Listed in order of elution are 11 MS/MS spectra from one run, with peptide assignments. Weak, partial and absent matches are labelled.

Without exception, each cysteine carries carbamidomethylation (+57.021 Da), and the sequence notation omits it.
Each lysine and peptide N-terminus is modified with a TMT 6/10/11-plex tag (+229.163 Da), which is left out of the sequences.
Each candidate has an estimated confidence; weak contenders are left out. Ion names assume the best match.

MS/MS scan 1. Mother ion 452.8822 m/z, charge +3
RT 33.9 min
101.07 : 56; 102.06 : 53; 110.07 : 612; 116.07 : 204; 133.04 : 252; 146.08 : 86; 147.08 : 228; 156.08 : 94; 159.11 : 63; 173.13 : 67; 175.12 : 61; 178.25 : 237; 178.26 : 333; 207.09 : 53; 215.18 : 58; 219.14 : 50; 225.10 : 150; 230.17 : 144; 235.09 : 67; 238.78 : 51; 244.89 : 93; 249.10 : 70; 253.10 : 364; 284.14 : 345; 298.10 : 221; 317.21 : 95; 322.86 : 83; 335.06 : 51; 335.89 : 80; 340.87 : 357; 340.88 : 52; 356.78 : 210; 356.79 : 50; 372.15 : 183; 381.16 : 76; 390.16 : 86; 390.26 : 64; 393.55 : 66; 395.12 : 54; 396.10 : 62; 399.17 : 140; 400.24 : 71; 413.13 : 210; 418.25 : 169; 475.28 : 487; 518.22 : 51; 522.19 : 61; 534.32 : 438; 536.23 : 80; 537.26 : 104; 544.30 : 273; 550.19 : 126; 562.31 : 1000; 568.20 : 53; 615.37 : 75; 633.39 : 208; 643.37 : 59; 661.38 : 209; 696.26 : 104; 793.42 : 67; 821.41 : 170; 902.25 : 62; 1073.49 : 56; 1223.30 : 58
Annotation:
101.07	Q immonium
110.07	H immonium
133.04	C(cam) immonium
147.08	y_1
225.10	internal-HD-CO
230.17	whole tag
253.10	internal-HD
284.14	y_2
298.10	internal-CH
317.21	b_1
381.16	y_3-H2O
390.16	internal-HDH
390.26	a_2
399.17	y_3
400.24	b_2-H2O
413.13	internal-CHD
418.25	b_2
475.28	b_3
518.22	y_4-H2O
534.32	a_4
536.23	y_4
537.26	b_8^2+
544.30	b_4-H2O
550.19	internal-CHDH
562.31	b_4
633.39	a_5
643.37	b_5-H2O
661.38	b_5
696.26	y_5
793.42	a_6
821.41	b_6
1073.49	b_8
Top hit: STGSVCHDHQ (very high)

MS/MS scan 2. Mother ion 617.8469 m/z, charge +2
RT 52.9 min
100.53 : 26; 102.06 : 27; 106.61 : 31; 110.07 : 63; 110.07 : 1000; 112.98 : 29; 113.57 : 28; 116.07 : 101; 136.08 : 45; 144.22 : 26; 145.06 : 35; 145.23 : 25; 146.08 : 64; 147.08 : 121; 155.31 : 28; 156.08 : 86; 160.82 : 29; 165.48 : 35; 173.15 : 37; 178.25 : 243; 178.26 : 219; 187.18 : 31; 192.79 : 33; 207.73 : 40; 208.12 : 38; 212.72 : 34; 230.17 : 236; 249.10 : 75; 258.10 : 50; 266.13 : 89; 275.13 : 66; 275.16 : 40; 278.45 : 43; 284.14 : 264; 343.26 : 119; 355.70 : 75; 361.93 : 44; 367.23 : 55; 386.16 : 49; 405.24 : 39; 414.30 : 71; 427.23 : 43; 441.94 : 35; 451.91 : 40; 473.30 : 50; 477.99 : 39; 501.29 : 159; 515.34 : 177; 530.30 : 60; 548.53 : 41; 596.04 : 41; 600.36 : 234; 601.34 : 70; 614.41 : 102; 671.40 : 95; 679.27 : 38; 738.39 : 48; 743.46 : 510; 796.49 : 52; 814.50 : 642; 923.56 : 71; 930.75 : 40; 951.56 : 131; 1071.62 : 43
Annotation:
102.06	E immonium
110.07	H immonium
147.08	y_1
230.17	whole tag
266.13	y_2-H2O
275.13	internal-HH
284.14	y_2
343.26	b_1
414.30	b_2
515.34	b_3
614.41	b_4
743.46	b_5
796.49	b_6-H2O
814.50	b_6
923.56	a_7
951.56	b_7
Top hit: IATVEAHHQ (very high)

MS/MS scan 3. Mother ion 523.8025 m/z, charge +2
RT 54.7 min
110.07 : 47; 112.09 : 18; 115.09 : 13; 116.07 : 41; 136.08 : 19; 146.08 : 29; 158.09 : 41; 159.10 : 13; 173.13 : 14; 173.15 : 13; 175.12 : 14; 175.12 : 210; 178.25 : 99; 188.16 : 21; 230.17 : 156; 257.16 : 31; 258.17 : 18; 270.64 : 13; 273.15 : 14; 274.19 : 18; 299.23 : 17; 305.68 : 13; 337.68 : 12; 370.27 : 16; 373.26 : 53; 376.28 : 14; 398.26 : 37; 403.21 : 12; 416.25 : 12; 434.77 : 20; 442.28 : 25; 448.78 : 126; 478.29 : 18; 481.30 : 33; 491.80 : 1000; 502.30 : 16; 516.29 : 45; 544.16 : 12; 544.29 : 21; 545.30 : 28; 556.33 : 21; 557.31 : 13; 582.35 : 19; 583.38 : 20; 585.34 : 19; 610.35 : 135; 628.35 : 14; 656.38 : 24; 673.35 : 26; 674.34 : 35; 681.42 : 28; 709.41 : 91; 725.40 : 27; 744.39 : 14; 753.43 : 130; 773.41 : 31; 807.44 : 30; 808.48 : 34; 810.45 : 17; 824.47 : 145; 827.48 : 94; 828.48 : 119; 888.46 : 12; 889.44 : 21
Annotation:
112.09	R-NH3 immonium
158.09	y_1-NH3
175.12	y_1
230.17	whole tag
257.16	y_2-NH3
274.19	y_2
299.23	a_1
370.27	a_2
373.26	y_3
398.26	b_2
481.30	b_3-CH4SO
491.80	precursor-CH4SO^2+
502.30	y_4
545.30	b_3
585.34	y_5-CH4SO
610.35	b_4-CH4SO
656.38	y_6-CH4SO
674.34	b_4
709.41	b_5-CH4SO
773.41	b_5
808.48	b_6-CH4SO
Top hit: PAM[+15.9949]EVVR (very high)

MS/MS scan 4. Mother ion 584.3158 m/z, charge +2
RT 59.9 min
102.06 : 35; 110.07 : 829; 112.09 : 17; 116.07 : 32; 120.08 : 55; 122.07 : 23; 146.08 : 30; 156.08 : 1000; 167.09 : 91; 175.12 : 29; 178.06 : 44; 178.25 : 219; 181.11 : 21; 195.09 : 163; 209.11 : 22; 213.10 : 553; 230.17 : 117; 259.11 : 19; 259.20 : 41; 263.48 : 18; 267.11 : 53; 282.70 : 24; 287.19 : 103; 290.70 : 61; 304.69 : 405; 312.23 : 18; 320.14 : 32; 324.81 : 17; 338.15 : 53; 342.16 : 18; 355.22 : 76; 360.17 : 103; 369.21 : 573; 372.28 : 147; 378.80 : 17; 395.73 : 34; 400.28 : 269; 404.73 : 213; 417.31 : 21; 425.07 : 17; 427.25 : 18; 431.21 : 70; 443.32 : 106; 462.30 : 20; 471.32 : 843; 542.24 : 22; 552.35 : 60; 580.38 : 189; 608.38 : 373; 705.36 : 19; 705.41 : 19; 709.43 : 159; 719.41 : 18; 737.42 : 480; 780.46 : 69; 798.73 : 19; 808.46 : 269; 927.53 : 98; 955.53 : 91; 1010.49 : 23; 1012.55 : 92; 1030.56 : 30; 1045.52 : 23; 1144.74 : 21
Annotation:
102.06	E immonium
110.07	H immonium
120.08	F immonium
156.08	y_1
181.11	internal-AH-CO
195.09	y_2-H2O
209.11	internal-AH
213.10	y_2
230.17	whole tag
259.20	a_1
267.11	internal-HE
287.19	b_1
304.69	b_4^2+
320.14	internal-AHE-H2O
338.15	internal-AHE
342.16	y_3-H2O
360.17	y_3
369.21	b_5^2+
372.28	a_2
395.73	b_6-H2O^2+
400.28	b_2
404.73	b_6^2+
431.21	y_4
443.32	a_3
471.32	b_3
542.24	y_5-H2O
580.38	a_4
608.38	b_4
709.43	a_5
719.41	b_5-H2O
737.42	b_5
780.46	a_6
808.46	b_6
927.53	a_7
955.53	b_7
1012.55	b_8
Top hit: GLAHEAFGH (very high)

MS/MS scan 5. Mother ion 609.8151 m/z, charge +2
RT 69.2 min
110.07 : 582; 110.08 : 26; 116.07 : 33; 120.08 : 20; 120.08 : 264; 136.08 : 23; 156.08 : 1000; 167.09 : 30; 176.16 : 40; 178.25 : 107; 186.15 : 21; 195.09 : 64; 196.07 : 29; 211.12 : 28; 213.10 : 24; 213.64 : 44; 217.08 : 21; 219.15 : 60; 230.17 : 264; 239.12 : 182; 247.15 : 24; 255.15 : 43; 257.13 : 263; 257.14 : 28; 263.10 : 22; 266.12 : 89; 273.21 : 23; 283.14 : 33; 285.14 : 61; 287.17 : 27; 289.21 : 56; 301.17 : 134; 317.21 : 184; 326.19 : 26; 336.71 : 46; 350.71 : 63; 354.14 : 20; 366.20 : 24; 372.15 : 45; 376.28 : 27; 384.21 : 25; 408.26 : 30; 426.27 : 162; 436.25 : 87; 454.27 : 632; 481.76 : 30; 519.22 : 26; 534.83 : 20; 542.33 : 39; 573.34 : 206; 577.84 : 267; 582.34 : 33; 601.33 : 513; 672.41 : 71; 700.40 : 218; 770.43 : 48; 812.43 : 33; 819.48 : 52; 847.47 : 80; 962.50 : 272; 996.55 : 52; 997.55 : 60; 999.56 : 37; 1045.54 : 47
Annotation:
110.07	H immonium
120.08	F immonium
156.08	y_1
217.08	internal-DT
219.15	internal-FV-CO
230.17	whole tag
239.12	y_2-H2O
247.15	internal-FV
257.13	y_2
257.14	internal-HF-CO
263.10	internal-FD
285.14	internal-HF
289.21	a_1
317.21	b_1
350.71	b_4^2+
354.14	y_3-H2O
372.15	y_3
384.21	internal-HFV
426.27	a_2
436.25	b_2-H2O
454.27	b_2
481.76	b_6^2+
519.22	y_4
573.34	a_3
601.33	b_3
672.41	a_4
700.40	b_4
819.48	a_5
847.47	b_5
962.50	b_6
1045.54	b_7-H2O
Top hit: SHFVFDTH (very high)

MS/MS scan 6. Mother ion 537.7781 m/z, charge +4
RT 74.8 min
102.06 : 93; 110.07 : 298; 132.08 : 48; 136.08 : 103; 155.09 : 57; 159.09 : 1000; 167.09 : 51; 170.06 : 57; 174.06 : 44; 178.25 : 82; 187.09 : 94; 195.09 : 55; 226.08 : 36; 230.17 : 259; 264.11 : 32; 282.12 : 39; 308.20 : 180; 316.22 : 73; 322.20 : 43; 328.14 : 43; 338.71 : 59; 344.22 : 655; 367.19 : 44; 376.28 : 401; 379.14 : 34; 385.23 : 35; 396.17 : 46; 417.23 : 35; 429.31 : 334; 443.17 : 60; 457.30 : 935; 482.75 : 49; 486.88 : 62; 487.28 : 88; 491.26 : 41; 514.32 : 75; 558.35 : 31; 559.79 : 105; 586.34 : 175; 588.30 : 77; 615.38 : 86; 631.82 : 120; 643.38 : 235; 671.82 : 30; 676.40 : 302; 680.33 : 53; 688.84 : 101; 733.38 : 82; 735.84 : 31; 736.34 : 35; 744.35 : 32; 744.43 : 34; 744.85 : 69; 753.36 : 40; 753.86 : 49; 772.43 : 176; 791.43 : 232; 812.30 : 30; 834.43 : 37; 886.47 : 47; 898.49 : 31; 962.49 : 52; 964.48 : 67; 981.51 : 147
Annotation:
102.06	E immonium
110.07	H immonium
136.08	Y immonium
159.09	W immonium
167.09	internal-GH-CO
195.09	internal-GH
230.17	whole tag
264.11	internal-SGH-H2O
282.12	internal-SGH
316.22	a_1
328.14	internal-HW[+3.9949]
338.71	y_3^2+
344.22	b_1
376.28	y_1
396.17	internal-NSGH
429.31	a_2
443.17	internal-HW[+3.9949]D
457.30	b_2
482.75	y_5-NH3^2+
491.26	y_5^2+
559.79	y_6^2+
588.30	y_7^2+
615.38	a_3
631.82	y_8^2+
643.38	b_3
676.40	y_3
680.33	y_9-NH3^2+
688.84	y_9^2+
744.35	y_10-H2O^2+
744.43	a_4
744.85	y_10-NH3^2+
753.36	y_10^2+
753.86	y_10^2+ iso1
772.43	b_4
791.43	y_4
886.47	b_5
964.48	y_5-NH3
981.51	y_5
Top hit: NLWENSGHW[+3.9949]DHYK (high)

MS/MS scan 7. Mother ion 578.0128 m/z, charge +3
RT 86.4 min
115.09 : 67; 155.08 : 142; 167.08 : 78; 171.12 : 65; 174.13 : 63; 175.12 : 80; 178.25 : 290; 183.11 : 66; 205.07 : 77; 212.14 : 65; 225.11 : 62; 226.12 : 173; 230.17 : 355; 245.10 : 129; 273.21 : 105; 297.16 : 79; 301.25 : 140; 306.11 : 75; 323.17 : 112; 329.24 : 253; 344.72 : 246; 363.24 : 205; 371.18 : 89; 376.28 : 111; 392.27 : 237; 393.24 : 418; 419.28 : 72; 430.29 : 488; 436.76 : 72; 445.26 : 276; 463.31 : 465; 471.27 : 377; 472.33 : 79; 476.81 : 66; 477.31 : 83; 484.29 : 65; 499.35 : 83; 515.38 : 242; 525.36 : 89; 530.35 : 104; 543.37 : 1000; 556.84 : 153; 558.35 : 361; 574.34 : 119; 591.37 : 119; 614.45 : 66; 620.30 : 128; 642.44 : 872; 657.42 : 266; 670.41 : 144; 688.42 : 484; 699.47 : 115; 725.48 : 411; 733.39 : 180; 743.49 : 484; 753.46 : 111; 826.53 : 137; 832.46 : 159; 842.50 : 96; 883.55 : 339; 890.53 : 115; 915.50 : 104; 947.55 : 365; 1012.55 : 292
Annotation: -
Top hit: unknown

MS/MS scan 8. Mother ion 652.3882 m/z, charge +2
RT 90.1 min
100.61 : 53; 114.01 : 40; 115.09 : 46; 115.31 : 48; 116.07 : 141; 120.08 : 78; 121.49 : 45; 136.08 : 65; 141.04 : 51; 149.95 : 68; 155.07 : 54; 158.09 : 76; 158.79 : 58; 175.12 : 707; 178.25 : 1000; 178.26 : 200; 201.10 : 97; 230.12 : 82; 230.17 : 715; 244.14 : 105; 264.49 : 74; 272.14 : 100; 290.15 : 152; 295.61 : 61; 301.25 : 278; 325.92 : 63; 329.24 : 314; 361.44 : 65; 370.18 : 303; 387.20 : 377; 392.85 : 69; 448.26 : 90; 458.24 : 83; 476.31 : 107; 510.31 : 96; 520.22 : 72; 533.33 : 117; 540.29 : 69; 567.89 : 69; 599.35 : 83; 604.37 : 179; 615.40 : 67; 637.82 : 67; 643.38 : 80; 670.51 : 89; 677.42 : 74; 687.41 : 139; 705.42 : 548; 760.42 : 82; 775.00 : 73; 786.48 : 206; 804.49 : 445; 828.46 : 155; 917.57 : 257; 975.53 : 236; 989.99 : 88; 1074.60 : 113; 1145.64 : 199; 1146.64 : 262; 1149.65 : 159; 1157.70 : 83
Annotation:
120.08	F immonium
158.09	y_1-NH3
175.12	y_1
230.12	internal-GAT
230.17	whole tag
272.14	y_2-H2O
290.15	y_2
301.25	a_1
329.24	b_1
370.18	y_3-NH3
387.20	y_3
476.31	b_2
533.33	b_3
599.35	y_5
604.37	b_4
643.38	precursor-H2O^2+
677.42	a_5
687.41	b_5-H2O
705.42	b_5
786.48	b_6-H2O
804.49	b_6
828.46	y_8
917.57	b_7
975.53	y_9
Top hit: VFGATVIPN[+0.9840]R (very high)

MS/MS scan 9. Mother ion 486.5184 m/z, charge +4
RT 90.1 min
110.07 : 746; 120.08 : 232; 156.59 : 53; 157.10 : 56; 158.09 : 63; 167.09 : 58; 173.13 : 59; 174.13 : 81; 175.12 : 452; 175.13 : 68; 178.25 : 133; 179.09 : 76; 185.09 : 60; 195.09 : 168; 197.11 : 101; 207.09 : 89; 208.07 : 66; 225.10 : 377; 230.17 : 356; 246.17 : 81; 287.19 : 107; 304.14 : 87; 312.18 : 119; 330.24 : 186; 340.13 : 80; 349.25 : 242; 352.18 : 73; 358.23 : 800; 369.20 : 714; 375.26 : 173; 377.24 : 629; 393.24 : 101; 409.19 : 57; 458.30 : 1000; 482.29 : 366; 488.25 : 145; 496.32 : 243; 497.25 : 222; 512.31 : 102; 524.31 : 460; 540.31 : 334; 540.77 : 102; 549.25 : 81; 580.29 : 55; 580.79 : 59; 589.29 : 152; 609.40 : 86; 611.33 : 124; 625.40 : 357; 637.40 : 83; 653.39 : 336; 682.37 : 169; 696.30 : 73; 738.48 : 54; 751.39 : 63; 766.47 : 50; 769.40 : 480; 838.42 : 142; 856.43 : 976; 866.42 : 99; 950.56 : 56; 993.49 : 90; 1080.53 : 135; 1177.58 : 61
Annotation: -
Top hit: not identified

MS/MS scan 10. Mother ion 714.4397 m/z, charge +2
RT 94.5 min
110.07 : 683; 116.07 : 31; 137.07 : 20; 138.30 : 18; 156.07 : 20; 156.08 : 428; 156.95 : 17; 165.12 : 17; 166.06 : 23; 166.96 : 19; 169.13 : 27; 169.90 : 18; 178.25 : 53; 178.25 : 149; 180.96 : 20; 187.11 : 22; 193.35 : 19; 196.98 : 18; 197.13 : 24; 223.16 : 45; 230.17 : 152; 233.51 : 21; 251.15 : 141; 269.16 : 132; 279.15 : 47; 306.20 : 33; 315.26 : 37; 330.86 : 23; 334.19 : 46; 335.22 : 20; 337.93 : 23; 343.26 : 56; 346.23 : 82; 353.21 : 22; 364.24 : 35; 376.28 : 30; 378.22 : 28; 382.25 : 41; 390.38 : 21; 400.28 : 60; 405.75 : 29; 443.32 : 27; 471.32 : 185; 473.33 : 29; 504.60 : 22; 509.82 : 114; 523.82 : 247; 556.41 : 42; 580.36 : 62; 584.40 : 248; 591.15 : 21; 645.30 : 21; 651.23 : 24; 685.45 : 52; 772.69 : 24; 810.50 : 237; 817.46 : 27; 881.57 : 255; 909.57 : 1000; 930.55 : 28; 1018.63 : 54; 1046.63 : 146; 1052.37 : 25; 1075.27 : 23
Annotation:
110.07	H immonium
156.08	y_1
169.13	internal-PV-CO
197.13	internal-PV
230.17	whole tag
251.15	y_2-H2O
269.16	y_2
315.26	a_1
334.19	internal-PVH
343.26	b_1
364.24	y_3-H2O
382.25	y_3
400.28	b_2
443.32	a_3
471.32	b_3
523.82	b_8^2+
556.41	a_4
580.36	b_9^2+
584.40	b_4
810.50	b_6
881.57	a_7
909.57	b_7
1018.63	a_8
1046.63	b_8
Top hit: IGALEPVHLLH (very high)

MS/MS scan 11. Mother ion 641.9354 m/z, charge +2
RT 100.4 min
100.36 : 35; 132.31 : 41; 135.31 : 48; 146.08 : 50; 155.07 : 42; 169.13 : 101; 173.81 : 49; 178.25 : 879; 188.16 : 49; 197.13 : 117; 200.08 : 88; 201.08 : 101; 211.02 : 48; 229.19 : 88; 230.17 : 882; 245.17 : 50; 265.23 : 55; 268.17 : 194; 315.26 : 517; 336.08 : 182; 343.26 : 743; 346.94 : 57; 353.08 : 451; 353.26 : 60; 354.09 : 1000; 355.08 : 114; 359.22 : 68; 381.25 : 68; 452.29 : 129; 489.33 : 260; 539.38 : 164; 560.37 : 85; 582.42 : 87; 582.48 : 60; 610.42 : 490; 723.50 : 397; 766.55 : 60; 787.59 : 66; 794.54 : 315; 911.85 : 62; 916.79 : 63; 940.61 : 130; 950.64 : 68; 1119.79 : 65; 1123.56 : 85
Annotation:
230.17	whole tag
268.17	internal-PVA
315.26	a_1
343.26	b_1
381.25	internal-PVAI
452.29	internal-PVAIA
489.33	y_2
539.38	b_3
560.37	y_3
582.42	a_4
610.42	b_4
723.50	b_5
766.55	a_6
794.54	b_6
940.61	y_7
Top hit: LPVAIAP[+15.9949]K (high)

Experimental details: The sample was taken from Desulfitobacterium hafniense DCB-2. Cell pellets sonicated, SDS-solubilised, FASP digestion with Lys-C/trypsin, TMT10plex labelling, pooled, OFF-Gel fractionation into 12 fractions; nano RP C18 LC on Orbitrap Fusion Lumos, top-speed DDA with HCD. Conditions of this sample: strain: DCB-2; material: cells; extract: OFF-Gel peptide fraction; fraction: 08. Digested with trypsin. For these measurements the instrument was Orbitrap Fusion Lumos and fragmentation was done by HCD.